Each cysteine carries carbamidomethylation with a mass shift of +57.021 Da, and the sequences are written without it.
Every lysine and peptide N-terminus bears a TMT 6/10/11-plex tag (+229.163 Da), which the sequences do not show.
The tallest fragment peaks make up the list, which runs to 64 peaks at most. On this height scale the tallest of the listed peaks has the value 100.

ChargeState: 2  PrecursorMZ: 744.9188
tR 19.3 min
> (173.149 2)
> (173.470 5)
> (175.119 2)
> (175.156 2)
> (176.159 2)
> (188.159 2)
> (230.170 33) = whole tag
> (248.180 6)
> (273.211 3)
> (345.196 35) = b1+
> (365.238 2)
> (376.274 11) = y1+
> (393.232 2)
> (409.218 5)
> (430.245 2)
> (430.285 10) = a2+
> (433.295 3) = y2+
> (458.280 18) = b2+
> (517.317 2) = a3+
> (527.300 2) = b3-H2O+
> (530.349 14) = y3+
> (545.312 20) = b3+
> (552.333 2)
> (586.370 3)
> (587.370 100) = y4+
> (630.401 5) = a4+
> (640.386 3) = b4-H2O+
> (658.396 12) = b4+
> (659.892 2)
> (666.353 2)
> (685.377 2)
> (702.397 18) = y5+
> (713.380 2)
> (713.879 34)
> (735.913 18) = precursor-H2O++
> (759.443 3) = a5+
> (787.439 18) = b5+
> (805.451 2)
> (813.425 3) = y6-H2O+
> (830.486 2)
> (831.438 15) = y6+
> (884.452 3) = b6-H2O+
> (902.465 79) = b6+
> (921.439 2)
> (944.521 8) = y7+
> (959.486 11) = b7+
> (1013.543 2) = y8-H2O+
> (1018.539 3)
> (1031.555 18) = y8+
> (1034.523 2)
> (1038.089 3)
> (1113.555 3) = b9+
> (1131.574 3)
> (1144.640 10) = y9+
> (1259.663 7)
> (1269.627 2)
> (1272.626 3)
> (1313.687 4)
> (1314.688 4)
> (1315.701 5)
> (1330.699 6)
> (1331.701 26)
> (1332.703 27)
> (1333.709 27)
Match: DISLEDGPGK
Reliability: almost certain, 99%
Formula: C59[13C]8H111N13[15N]2O22
Precursor mass error: -0.5 ppm
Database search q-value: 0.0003
Precursor neutral mass: 1487.823 Da
Residues the ladder does not order: none

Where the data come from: The origin of the sample is Thermochaetoides thermophila. The sample: strain: CGMCC 3.17990; material: mycelium; medium: CCM medium; time: 3 days growth; temperature: 30, 50 and 55 °C mixed in one TMT set; fraction: 7. Proteins were digested with trypsin. MS2 spectra: HCD, acquired on Q Exactive Plus.